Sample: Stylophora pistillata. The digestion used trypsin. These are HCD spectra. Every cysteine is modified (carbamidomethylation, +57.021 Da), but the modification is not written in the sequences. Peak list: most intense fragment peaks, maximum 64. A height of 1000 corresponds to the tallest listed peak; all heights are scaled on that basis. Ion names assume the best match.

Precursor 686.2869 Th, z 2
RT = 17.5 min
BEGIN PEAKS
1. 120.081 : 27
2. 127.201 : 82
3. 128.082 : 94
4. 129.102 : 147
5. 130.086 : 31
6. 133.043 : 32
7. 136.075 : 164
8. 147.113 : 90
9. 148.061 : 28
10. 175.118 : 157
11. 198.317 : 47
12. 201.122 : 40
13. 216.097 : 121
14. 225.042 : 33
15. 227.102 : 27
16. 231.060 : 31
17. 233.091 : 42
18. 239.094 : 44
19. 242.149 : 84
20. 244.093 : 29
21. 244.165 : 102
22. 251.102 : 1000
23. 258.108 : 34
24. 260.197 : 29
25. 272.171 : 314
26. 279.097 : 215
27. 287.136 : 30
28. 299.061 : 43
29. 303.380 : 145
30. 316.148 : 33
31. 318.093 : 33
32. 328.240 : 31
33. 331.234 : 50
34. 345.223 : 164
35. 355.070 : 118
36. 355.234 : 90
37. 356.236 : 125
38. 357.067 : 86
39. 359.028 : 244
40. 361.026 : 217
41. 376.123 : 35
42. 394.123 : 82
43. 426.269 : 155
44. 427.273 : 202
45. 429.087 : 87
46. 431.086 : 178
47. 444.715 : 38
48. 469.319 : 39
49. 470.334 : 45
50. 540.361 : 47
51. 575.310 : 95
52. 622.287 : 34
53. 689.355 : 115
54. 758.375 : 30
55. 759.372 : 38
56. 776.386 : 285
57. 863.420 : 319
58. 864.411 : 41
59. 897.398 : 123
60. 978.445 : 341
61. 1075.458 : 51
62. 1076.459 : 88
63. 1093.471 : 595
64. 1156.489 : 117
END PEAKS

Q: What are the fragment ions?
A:
- y1 +R, 175.118
- y3 +GL, 345.223
- y5 +TE, 575.310
- y6 +N, 689.355
- y7 +S, 776.386
- y8 +S, 863.420
- y9 +D, 978.445
- y10 +D, 1093.471
- b2 +DY, 279.097
- b3 +D, 394.123
- y7-H2O, 758.375
- y10-H2O, 1075.458
- a2, 251.102
- internal-NT, 216.097
- internal-DD, 231.060
- internal-DDS, 318.093
- Y immonium, 136.075

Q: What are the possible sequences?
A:
1. DYDDSSNTEGLR: 0.99

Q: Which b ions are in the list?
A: b2 and b3.

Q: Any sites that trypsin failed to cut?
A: Zero.

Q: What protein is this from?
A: Transcription elongation factor SPT6 (SUPT6H, A0A2B4RD47), residues 1138 to 1149.